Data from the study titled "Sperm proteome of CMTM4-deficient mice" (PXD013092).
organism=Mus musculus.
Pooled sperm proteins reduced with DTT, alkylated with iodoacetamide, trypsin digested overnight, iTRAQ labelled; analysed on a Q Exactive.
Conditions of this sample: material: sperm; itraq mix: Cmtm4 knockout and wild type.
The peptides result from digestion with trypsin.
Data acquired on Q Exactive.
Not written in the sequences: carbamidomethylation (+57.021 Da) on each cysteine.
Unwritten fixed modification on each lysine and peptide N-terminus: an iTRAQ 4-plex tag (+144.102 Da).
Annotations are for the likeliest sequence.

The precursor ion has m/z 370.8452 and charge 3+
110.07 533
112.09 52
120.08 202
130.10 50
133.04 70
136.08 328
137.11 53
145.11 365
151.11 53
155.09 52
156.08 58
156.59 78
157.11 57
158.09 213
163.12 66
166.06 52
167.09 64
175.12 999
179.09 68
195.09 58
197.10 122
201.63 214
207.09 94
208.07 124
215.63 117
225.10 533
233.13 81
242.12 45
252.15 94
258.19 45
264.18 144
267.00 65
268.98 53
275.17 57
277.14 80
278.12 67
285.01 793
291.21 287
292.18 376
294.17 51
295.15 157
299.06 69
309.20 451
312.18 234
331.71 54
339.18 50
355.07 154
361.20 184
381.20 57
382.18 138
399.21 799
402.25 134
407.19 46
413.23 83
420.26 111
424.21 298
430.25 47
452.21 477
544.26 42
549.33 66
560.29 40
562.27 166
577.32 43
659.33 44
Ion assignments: 175.12 [y1 +R], 312.18 [y2 +H], 156.59 [y2^2], 399.21 [y3 +S], 562.27 [y4 +Y], 659.33 [y5 +P], 292.18 [b1 +F], 452.21 [b2 +C], 157.11 [y1-H2O], 158.09 [y1-NH3], 294.17 [y2-H2O], 295.15 [y2-NH3], 381.20 [y3-H2O], 382.18 [y3-NH3], 544.26 [y4-H2O], 264.18 [a1], 424.21 [a2], 197.10 [int(SH-CO)], 207.09 [int(SH-H2O)], 225.10 [int(SH)], 110.07 [H immonium], 112.09 [R-NH3 immonium], 120.08 [F immonium], 133.04 [C(cam) immonium], 136.08 [Y immonium], 145.11 [tag ion]
Assignment: FCPYSHR, 99%
Molecular formula: C47[13C]3H71N14[15N]O12S | Theoretical neutral mass: 1109.5198 Da | Intensity explained: 61% | Bond coverage: 6 of 6 | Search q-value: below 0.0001 | Species: Mus musculus | Measured neutral mass: 1109.514 Da | Order not shown by the fragments: none